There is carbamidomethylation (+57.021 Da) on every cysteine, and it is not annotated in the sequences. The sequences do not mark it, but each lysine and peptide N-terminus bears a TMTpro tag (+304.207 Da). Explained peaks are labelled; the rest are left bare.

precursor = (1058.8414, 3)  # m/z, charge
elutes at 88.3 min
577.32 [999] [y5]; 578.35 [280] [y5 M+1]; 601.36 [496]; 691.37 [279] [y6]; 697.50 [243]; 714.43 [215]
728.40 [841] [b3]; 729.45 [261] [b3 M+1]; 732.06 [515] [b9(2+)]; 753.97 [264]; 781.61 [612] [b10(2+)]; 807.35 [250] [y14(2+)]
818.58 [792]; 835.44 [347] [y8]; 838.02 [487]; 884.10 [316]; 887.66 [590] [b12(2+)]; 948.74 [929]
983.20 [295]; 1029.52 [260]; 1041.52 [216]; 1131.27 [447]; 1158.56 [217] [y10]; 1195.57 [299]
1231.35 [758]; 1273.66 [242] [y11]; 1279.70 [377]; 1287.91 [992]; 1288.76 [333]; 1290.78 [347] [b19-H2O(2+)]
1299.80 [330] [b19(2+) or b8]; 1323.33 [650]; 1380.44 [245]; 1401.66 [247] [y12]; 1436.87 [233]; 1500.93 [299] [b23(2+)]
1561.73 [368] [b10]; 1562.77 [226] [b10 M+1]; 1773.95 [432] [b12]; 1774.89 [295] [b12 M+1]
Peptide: YLFPGECQYVLVQDYCGSNPGTFR - highly likely
PTMs: only the fixed ones
Formula: C137[13C]7H209N33[15N]2O42S2
Precursor mass error: +3.5 ppm
Share of listed intensity explained: 47%
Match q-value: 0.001
Source protein: von Willebrand factor (VWF, P04275)
Observed mass: 3173.502 Da
Order taken from the database: Y1-F3, P4-Y9, L11-V12, Y15-C16, G17-S18, P20-F23

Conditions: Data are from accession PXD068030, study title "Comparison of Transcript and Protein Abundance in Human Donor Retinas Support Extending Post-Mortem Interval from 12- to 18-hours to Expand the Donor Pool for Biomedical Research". This one is from Homo sapiens. Experimental condition: material: retina (macular punch inferior to fovea); mixed in multiplex: post-mortem interval 12 h and 18 h, 7 donors; fraction: high pH fraction 29% acetonitrile. Enzyme: trypsin. How were the spectra acquired? On Orbitrap Eclipse, using CID. Fragments were measured at unit resolution, so match them within 0.5 m/z.